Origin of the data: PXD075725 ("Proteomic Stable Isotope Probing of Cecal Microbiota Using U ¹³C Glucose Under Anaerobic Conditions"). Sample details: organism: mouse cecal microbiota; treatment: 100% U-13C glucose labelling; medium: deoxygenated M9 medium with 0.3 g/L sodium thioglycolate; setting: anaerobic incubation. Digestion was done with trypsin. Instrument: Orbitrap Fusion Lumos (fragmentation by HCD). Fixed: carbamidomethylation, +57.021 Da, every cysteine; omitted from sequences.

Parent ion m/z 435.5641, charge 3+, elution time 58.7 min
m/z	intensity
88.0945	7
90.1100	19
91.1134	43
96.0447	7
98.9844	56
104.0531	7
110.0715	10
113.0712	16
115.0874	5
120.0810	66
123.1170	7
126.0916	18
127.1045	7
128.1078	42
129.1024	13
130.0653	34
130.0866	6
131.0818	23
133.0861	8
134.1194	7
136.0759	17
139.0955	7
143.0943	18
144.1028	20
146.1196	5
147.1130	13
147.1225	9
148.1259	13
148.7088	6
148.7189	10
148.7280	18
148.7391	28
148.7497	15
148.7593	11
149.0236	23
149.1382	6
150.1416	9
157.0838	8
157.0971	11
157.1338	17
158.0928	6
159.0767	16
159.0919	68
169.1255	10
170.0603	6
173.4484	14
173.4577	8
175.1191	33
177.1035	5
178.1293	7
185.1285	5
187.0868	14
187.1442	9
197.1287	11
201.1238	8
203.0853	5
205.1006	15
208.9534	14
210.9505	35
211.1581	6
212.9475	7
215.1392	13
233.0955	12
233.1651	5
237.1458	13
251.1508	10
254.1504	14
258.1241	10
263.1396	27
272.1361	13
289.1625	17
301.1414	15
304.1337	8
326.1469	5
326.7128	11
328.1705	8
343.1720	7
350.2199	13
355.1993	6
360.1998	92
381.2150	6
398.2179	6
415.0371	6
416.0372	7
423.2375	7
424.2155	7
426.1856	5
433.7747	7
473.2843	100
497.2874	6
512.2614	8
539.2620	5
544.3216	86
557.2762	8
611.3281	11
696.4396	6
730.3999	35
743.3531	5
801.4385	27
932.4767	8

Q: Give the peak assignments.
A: 175.1191 -> y1 +R, 289.1625 -> y2 +N, 360.1998 -> y3 +A, 473.2843 -> y4 +I, 237.1458 -> y4(2+), 544.3216 -> y5 +A, 730.3999 -> y6 +W, 801.4385 -> y7 +A, 932.4767 -> y8 +M, 159.0767 -> b2 +GT, 158.0928 -> y1-NH3, 272.1361 -> y2-NH3, 343.1720 -> y3-NH3, 254.1504 -> b3-H2O, 355.1993 -> b4-H2O, 557.2762 -> b6-H2O, 743.3531 -> b7-H2O, 131.0818 -> a2, 304.1337 -> int(TMA), 104.0531 -> imm M, 159.0919 -> imm W

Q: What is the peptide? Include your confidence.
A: GTLTMAWAIANR (confidence 99%)

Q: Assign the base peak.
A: At m/z 473.2843 the ion is y4, which denotes the last 4 residues (IANR), charge 1+.

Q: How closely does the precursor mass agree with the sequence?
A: With a calculated m/z of 435.5642, the error comes to -0.2 ppm.

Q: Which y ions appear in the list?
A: y1, y2, y3, y4, y5, y6, y7 and y8.

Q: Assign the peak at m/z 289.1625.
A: m/z 289.1625 is assigned as y2, that is, the last 2 residues (NR), charge 1+.